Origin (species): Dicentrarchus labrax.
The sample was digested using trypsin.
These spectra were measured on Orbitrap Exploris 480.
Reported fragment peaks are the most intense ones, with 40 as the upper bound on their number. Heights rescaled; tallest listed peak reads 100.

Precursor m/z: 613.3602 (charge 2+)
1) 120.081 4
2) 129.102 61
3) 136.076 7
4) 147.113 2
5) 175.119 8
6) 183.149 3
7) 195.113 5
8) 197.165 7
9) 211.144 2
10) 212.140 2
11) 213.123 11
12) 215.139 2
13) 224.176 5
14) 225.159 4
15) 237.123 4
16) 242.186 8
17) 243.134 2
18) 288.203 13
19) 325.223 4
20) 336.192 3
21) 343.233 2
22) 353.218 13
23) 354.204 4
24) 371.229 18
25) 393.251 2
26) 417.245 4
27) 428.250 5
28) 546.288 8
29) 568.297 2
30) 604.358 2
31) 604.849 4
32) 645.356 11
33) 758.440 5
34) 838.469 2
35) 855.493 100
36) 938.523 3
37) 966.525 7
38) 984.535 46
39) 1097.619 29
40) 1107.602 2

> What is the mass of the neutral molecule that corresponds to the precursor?
1224.706 Da. Working: subtract the proton mass 1.00728 from the m/z, then multiply by 2.

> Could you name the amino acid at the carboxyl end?
Arginine (R)

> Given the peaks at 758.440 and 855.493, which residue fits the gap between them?
The difference is 97.053, which corresponds to proline (P), residue mass 97.053.

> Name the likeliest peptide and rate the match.
KLEPIVEELR (high, 99%)

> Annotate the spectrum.
175.119 (y1), 288.203 (y2), 417.245 (y3), 546.288 (y4), 645.356 (y5), 758.440 (y6), 855.493 (y7), 428.250 (y7²⁺), 984.535 (y8), 1097.619 (y9), 242.186 (b2), 371.229 (b3), 938.523 (b8), 838.469 (y7-NH3), 966.525 (y8-H2O), 224.176 (b2-H2O), 225.159 (b2-NH3), 353.218 (b3-H2O), 354.204 (b3-NH3), 343.233 (a3), 604.358 (prec-H2O²⁺), 604.849 (prec-NH3²⁺), 183.149 (int. PI-CO), 211.144 (int. PI), 215.139 (int. LE-CO), 243.134 (int. LE), 568.297 (int. PIVEE)

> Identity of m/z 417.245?
The identity of the m/z 417.245 peak is y3: the last 3 residues (ELR), charge 1+.

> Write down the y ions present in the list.
y1, y2, y3, y4, y5, y6, y7, y8 and y9.

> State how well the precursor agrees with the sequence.
With a calculated m/z of 613.3612, the error comes to -1.6 ppm.